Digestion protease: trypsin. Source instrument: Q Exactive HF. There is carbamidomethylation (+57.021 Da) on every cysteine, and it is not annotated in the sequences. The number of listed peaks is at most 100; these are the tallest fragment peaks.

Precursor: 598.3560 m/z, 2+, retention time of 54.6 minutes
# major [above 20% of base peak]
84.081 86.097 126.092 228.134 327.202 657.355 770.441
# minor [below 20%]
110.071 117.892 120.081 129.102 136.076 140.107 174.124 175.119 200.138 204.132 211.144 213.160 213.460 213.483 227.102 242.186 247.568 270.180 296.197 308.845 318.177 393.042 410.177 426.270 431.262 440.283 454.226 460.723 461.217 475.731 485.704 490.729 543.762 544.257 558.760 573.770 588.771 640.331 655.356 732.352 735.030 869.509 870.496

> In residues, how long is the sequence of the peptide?
It contains 11 residues.

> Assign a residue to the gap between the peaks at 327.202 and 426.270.
Spacing 99.068 -> valine (V), residue mass 99.068.

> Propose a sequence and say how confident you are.
VGK[Acetyl]VIPELNGK
Confidence: very high, 99%
Next best: none

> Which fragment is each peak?
84.08 is imm K-NH3; 86.10 is imm L/I; 126.09 is imm K(ac)-NH3; 129.10 is a2; 200.14 is int(GK[Acetyl]-CO); 204.13 is y2; 211.14 is int(IP); 213.16 is int(VI); 227.10 is int(PE); 228.13 is int(GK[Acetyl]); 270.18 is b5 2+; 318.18 is y3; 327.20 is b3; 426.27 is b4; 431.26 is y4; 440.28 is int(GK[Acetyl]VI); 454.23 is int(PELN); 640.33 is y6-NH3; 657.36 is y6; 770.44 is y7; 869.51 is y8

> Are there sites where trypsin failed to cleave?
No.

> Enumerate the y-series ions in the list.
y2, y3, y4, y6, y7 and y8.

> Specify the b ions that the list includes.
b3, b4 and b5.

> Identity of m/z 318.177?
The annotation at m/z 318.177 is y3, which stands for the last 3 residues (NGK), charge 1+.